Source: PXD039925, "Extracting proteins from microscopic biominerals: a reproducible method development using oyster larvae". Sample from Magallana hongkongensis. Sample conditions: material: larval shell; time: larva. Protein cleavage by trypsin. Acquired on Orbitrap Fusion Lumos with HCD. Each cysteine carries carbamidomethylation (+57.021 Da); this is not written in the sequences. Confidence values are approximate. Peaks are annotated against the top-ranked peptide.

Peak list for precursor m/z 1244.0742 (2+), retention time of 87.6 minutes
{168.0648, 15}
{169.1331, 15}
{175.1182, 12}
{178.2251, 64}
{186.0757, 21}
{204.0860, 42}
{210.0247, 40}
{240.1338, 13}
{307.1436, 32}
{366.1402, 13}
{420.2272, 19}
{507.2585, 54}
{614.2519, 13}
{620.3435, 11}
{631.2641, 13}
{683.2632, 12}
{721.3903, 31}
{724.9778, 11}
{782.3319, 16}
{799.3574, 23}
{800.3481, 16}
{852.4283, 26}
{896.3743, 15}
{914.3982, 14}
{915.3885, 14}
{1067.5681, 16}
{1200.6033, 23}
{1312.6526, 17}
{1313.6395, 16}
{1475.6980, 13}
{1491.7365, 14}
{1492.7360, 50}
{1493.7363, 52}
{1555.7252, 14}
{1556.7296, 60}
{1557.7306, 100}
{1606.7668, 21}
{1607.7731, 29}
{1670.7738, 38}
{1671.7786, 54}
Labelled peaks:
- y2 +CK, 307.1436
- y3 +L, 420.2272
- y4 +S, 507.2585
- y5 +L, 620.3435
- y6 +T, 721.3903
- y7 +M, 852.4283
- y13, 1555.7252
- b6, 631.2641
- y13-CH4SO, 1491.7365
- b8-H2O, 799.3574
- b8-NH3, 800.3481
- y13-CH4SO M+1, 1492.7360
- y13-CH4SO M+2, 1493.7363
- y13 M+1, 1556.7296
- y13 M+2, 1557.7306
Possible peptides: {"ATQDNTSVNPMM(ox)NTLMTLSLCK isolated at M+1": "40%", "ATQDNTSVNPM(ox)MNTLMTLSLCK isolated at M+1": "40%", "another sequence or form": "20%"}
Positional isomers that this scan does not fully resolve.
Measured neutral mass: 2486.134 Da (M+1 peak)